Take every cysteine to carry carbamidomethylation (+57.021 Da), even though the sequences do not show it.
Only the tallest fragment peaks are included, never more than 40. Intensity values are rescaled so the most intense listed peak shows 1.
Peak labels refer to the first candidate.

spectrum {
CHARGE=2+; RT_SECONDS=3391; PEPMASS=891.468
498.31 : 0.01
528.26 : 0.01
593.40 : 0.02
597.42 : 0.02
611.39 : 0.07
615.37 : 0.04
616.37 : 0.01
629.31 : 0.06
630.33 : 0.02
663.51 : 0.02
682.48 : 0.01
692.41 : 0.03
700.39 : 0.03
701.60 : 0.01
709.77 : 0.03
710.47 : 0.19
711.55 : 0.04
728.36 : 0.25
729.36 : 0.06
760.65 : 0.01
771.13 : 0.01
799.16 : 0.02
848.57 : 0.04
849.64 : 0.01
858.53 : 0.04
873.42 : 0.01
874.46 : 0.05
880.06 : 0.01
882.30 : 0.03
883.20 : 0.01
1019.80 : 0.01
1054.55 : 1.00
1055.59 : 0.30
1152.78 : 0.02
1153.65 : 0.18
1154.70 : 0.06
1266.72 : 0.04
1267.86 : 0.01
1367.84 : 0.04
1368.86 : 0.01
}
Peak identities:
y7: 858.53
y9 +PV: 1054.55
y10 +V: 1153.65
y11 +L: 1266.72
y12 +T: 1367.84
b6: 629.31
b7 +V: 728.36
b5-H2O: 498.31
b7-H2O: 710.47
a7: 700.39
b6 isotope: 630.33
b7-H2O isotope: 711.55
b7 isotope: 729.36
y9 isotope: 1055.59
y10 isotope: 1154.70
y11 isotope: 1267.86
y12 isotope: 1368.86
Call: LSDVTLVPVSCSELEK(+6) (good)
Intensity explained: 82%
Cleavages seen: 5 of 15
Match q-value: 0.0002
Protein: Putative hydrolase DDAH2 (Ddah2, Q99LD8)
Position in protein: 252-267
Neutral mass: 1780.921 Da

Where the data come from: The sample was taken from Mus musculus. Recorded for this sample: strain: TtT/GF; material: cultured cells; silac mix: vehicle (light) and TGFβ (heavy); fraction: fraction 2. Enzyme used for proteolysis: trypsin. The instrument in this experiment was LTQ Orbitrap. Expect fragment mass errors of up to 0.5 m/z.